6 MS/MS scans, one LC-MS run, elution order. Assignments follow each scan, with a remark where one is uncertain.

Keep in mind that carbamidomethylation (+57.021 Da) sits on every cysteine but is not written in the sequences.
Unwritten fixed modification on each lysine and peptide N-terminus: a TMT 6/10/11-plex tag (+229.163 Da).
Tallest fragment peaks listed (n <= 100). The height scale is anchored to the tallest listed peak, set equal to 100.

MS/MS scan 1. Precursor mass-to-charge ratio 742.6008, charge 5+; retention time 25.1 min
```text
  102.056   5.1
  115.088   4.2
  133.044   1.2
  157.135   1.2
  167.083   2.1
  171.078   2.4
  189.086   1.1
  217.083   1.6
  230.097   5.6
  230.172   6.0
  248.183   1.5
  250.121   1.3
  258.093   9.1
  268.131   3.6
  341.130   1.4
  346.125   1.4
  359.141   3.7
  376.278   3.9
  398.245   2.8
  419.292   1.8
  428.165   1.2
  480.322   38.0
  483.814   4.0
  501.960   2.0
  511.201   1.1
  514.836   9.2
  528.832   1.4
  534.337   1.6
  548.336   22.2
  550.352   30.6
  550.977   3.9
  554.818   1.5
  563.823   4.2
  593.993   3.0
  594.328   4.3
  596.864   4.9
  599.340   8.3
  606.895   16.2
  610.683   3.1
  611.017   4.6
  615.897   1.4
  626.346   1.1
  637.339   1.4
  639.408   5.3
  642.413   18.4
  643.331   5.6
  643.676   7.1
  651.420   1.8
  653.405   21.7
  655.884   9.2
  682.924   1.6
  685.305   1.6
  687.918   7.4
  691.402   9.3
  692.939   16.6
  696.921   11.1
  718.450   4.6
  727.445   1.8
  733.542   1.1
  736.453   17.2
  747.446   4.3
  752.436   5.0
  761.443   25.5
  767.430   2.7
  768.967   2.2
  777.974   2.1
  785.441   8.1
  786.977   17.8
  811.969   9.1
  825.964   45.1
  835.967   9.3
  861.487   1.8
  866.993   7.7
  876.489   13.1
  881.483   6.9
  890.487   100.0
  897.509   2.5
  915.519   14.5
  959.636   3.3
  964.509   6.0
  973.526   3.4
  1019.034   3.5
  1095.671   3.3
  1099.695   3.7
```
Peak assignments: y_1 +K (376.278), y_2 +K (733.542), y_4 +PE (959.636), y_5++ +S(ph) (563.823), y_6++ +A (599.340), y_7++ +I (655.884), y_8++ +A (691.402), y_10++ +ST (785.441), y_11++ +T (835.967), y_13++ +PC (964.509), b_2 +HI (480.322), b_3++ +K (419.292), b_4++ +E (483.814), b_5 +E (1095.671), b_5++ (548.336), b_6++ +P (596.864), b_6+++ (398.245), b_7++ +L (653.405), b_8++ +S (696.921), b_9++ +E (761.443), b_10++ +E (825.964), b_10+++ (550.977), b_11++ +E (890.487), b_11+++ (593.993), b_12+++ +P (626.346), b_13++ +C (1019.034), y_5-H3PO4++ (514.836), y_5-H2O++ (554.818), y_6-H3PO4 (1099.695), y_6-H3PO4++ (550.352), y_7-H3PO4++ (606.895), y_8-H3PO4++ (642.413), y_9-H3PO4++ (692.939), y_10-H3PO4++ (736.453), y_11-H3PO4++ (786.977), y_12-H3PO4++ (866.993), y_13-H3PO4++ (915.519), b_8-H2O++ (687.918), b_9-H2O++ (752.436), b_11-H2O++ (881.483), SE internal (217.083), PC-CO internal (230.097), PC internal (258.093), PCT-H2O internal (341.130), SEE internal (346.125), PCT internal (359.141), PLSEEE internal (685.305), immonium E (102.056), immonium C(cam) (133.044), cleaved tag (230.172), b_11+++ isotope (594.328)
Possible sequences: {"HIKEEPLSEEEPCTSTAIAS(ph)PEKK as its M+2 isotope": "90%"}
Modifications: phosphorylation on S20; Stretches of unproven order: H1-I2, S15-T16, P21-E22

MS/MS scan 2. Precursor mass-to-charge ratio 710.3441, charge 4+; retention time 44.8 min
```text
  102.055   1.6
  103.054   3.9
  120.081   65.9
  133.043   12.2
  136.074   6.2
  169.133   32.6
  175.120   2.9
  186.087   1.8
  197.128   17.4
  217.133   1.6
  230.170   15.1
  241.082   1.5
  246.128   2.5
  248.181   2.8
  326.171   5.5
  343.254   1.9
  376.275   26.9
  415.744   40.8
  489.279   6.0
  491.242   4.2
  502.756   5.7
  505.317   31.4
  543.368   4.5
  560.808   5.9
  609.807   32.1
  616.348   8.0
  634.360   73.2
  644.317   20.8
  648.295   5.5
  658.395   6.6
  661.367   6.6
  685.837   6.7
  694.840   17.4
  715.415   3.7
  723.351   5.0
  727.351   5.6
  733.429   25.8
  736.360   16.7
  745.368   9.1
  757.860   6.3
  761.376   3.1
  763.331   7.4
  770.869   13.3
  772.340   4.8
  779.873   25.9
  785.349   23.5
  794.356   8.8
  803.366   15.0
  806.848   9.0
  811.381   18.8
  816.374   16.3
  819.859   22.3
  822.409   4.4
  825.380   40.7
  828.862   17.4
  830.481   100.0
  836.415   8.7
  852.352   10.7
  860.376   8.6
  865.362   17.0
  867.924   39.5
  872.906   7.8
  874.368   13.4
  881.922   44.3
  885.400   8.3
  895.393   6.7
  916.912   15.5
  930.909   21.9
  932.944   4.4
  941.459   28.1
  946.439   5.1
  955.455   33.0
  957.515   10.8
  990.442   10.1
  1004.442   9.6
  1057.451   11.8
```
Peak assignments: y_1 +K (376.275), y_2 +E (505.317), y_3 +E (634.360), y_4 +V (733.429), y_5 +P (830.481), y_5++ (415.744), y_6++ +F (489.279), b_4 (648.295), b_5 +L (761.376), b_7++ +SR (502.756), b_9++ +VD (609.807), b_12++ +S(ph)TT (794.356), b_13++ +C (874.368), b_14++ +L (930.909), b_15++ +F (1004.442), y_3-H2O (616.348), y_4-H2O (715.415), b_10-H3PO4++ (644.317), b_11-H3PO4++ (694.840), b_12-H3PO4++ (745.368), b_12-H2O++ (785.349), b_13-H3PO4++ (825.380), b_13-H2O++ (865.362), b_14-H3PO4++ (881.922), b_15-H3PO4++ (955.455), PV-CO internal (169.133), PV internal (197.128), PVE internal (326.171), immonium E (102.055), immonium F (120.081), immonium C(cam) (133.043), cleaved tag (230.170)
Possible sequences: {"GSCNLSRVDS(ph)TTCLFPVEEK as its M+1 isotope": "95%"}
Modifications: phosphorylation on S10; Stretches of unproven order: G1-N4, S6-R7, V8-D9, S10-T12

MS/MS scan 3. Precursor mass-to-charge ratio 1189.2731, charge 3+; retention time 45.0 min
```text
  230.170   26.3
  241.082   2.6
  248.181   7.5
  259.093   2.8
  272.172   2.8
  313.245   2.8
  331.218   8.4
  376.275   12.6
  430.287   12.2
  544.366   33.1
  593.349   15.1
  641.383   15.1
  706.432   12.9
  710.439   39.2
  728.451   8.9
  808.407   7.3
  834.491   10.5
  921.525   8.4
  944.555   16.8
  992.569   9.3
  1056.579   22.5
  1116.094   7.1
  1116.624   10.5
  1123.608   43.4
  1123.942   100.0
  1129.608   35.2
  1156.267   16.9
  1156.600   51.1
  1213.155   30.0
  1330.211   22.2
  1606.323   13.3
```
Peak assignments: y_1 +K (376.275), y_3 +PA (544.366), y_5 +PS(ph) (808.407), b_1 +T (331.218), b_2 +V (430.287), b_3 +Y (593.349), b_4 +L (706.432), b_5 +Q (834.491), b_6 +S (921.525), b_7 +A (992.569), b_16++ (1056.579), y_5-H3PO4 (710.439), y_7-H3PO4 (944.555), b_19-H3PO4++ (1213.155), b_21-H3PO4++ (1330.211), prec-H3PO4+++ (1156.267), cleaved tag (230.170), prec-H3PO4+++ isotope (1156.600)
Possible sequences: {"TVYLQSALSSSTSAEKFPS(ph)PHPS(ph)PAK as its M+1 isotope": "75%"}

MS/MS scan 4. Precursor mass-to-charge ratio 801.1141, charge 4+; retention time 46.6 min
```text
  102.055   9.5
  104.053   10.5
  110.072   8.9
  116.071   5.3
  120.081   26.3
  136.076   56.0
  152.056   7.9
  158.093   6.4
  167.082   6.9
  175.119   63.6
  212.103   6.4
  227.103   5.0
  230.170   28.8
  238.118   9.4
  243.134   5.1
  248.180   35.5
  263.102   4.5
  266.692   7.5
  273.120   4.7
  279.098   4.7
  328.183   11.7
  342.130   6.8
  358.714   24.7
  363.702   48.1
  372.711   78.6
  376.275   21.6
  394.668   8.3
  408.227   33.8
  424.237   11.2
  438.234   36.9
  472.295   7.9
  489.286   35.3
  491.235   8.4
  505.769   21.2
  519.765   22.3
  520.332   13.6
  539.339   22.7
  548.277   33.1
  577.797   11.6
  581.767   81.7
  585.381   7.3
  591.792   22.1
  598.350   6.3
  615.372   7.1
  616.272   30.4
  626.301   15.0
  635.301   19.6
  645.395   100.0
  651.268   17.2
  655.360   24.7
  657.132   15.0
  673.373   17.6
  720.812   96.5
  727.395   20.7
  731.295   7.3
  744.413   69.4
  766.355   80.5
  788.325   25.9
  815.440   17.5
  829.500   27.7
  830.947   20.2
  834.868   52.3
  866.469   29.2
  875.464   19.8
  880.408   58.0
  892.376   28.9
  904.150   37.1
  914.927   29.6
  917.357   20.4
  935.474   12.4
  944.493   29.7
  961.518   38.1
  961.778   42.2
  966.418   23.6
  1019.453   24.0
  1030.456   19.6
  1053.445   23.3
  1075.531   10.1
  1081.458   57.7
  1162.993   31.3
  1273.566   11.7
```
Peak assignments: y_1 +R (175.119), y_4 +YYD (616.272), y_5 +D (731.295), y_8++ +FQR (581.767), y_10++ +YD (720.812), y_12++ +LD (834.868), y_13++ +D (892.376), y_17++ (1081.458), y_18++ +Y (1162.993), b_4 (615.372), b_5 +E (744.413), b_5++ (372.711), b_6 +M (875.464), b_6++ (438.234), b_7++ +Y (519.765), b_8++ +G (548.277), b_9++ +S (591.792), b_12++ +SFD (766.355), b_14++ +LD (880.408), b_16++ +YD (1019.453), y_1-NH3 (158.093), y_2-NH3 (273.120), b_4-NH3 (598.350), b_5-NH3 (727.395), b_10-H2O++ (626.301), FD internal (263.102), DY internal (279.098), immonium E (102.055), immonium M (104.053), immonium F (120.081), immonium Y (136.076), cleaved tag (230.170)
Possible sequences: {"RSAAEMYGSSFDLDYDFQRDYYDR as its M+2 isotope": "99%"}
Modifications: only the fixed ones; Stretches of unproven order: R1-A4, S10-F11, L13-D14, Y15-D16, F17-R19, Y21-D23

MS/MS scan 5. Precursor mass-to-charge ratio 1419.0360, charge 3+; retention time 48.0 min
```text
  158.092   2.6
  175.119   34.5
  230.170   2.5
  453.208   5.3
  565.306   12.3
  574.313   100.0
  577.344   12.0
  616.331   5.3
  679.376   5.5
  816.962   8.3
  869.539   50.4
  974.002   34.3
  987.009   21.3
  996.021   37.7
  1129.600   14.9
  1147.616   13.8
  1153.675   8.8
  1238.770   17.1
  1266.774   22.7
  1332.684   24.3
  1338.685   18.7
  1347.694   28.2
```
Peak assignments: y_1 +R (175.119), y_3 +YD (453.208), y_5 +II (679.376), y_10 (1147.616), y_10++ (574.313), b_6 (869.539), b_9 +GVQ (1153.675), b_9++ (577.344), b_10 +L (1266.774), b_14++ (816.962), y_1-NH3 (158.092), y_10-H2O (1129.600), y_10-H2O++ (565.306), y_19-H3PO4++ (996.021), a_10 (1238.770), cleaved tag (230.170)
Possible sequences: {"RVVLGDGVQLPPGDYSTT(ph)PGGTLFSTT(ph)PGGTRIIYDR as its M+2 isotope": "30%", "RVVLGDGVQLPPGDYS(ph)TTPGGTLFSTT(ph)PGGTRIIYDR as its M+2 isotope": "10%", "RVVLGDGVQLPPGDYSTT(ph)PGGTLFS(ph)TTPGGTRIIYDR as its M+2 isotope": "5%", "RVVLGDGVQLPPGDYSTTPGGTLFS(ph)TT(ph)PGGTRIIYDR as its M+2 isotope": "5%"}
Localization is not certain.

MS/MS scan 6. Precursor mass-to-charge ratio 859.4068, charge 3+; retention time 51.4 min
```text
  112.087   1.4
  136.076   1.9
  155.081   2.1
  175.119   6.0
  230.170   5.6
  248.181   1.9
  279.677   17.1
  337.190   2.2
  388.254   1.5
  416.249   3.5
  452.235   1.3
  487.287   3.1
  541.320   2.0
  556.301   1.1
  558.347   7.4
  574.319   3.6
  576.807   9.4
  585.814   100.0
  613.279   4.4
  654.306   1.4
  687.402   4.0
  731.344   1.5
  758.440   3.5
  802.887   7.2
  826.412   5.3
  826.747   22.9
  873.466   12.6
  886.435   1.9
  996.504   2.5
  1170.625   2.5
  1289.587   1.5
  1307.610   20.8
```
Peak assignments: y_1 +R (175.119), y_5 (558.347), y_5++ (279.677), y_6++ +D (337.190), y_8++ +TE (452.235), y_11 +PGL (1170.625), y_11++ (585.814), b_1 +W (416.249), b_2 +A (487.287), b_3 +S (574.319), b_4 +L (687.402), b_5 +A (758.440), b_6 +D (873.466), y_5-NH3 (541.320), y_8-NH3 (886.435), y_11-H2O++ (576.807), y_15-H3PO4++ (802.887), b_10-H3PO4 (1307.610), a_1 (388.254), prec-H3PO4+++ (826.412), PG internal (155.081), PGLTED internal (613.279), immonium R-NH3 (112.087), immonium Y (136.076), cleaved tag (230.170), prec-H3PO4+++ isotope (826.747)
Possible sequences: {"WASLADS(ph)YSDPGLTEDGLGRR as its M+1 isotope": "55%", "WASLADSYS(ph)DPGLTEDGLGRR as its M+1 isotope": "40%"}
Localization is not certain.

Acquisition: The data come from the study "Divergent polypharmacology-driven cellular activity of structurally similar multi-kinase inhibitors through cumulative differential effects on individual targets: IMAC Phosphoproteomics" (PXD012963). The sample was prepared from Homo sapiens. The sample was digested using trypsin. Instrument for these spectra: Q Exactive.